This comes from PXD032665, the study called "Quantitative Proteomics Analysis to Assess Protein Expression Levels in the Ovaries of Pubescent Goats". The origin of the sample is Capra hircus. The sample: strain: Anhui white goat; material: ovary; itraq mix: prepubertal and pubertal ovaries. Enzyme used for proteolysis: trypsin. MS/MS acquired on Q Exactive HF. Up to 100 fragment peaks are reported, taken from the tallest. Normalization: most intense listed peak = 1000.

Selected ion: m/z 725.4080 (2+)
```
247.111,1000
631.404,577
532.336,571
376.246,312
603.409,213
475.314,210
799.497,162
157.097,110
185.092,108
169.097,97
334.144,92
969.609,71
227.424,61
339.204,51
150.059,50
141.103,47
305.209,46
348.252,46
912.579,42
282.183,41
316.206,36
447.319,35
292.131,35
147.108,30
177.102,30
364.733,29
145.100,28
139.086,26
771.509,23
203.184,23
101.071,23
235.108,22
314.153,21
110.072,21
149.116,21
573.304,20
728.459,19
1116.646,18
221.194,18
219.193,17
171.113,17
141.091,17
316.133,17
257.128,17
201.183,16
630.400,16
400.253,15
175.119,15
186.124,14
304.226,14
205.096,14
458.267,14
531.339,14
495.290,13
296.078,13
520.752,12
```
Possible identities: {"[iTRAQ8plex]-AVGVPALGFSPM": "very strong, 99%"}
Elemental formula: C60[13C]7H108N15[15N]O17S
Precursor error: +0.7 ppm
Matched intensity: 86%
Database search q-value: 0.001
Neutral mass: 1448.801 Da
Specificity: one end was not made by the enzyme
Ions assigned: y2+ (247.111); b4+ (631.404); b3+ (532.336); b1+ (376.246); a4+ (603.409); b2+ (475.314); b6+ (799.497); internal-VG (157.097); internal-SP (185.092); internal-PA (169.097); y3+ (334.144); b8+ (969.609); internal-PALG (339.204); y1+ (150.059); internal-PA-CO (141.103); a1+ (348.252); b7+ (912.579); internal-PAL (282.183); a2+ (447.319); internal-GF-CO (177.102); internal-FS (235.108); internal-PALGFS (573.304); b5+ (728.459); internal-LG (171.113); y3-H2O+ (316.133); internal-GF (205.096)